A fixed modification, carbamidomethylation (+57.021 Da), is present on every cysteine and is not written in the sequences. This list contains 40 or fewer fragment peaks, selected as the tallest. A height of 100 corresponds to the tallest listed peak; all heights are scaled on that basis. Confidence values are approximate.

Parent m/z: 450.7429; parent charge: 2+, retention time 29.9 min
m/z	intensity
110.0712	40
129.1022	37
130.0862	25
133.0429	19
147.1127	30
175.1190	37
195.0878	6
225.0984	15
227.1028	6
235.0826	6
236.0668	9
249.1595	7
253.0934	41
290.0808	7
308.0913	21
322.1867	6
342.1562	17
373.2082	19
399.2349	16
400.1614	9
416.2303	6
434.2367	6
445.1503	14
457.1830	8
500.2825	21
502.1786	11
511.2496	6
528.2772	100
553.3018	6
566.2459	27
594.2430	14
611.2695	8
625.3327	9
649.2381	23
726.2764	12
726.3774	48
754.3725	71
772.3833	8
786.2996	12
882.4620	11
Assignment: RIEEPEK - 95%
PTMs: none
Calculated mass: 899.4712 Da
Cleavages seen: 4 of 6
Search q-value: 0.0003
Observed mass: 899.471 Da
Ions assigned:
- y1, 147.11
- y3, 373.21
- b3, 399.23
- b4, 528.28
- b5, 625.33
- b6, 754.37
- y1-H2O, 129.10
- y1-NH3, 130.09
- b4-NH3, 511.25
- a4, 500.28
- a6, 726.38
- EP internal, 227.10

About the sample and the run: Digested with trypsin. MS used: Orbitrap Exploris 480.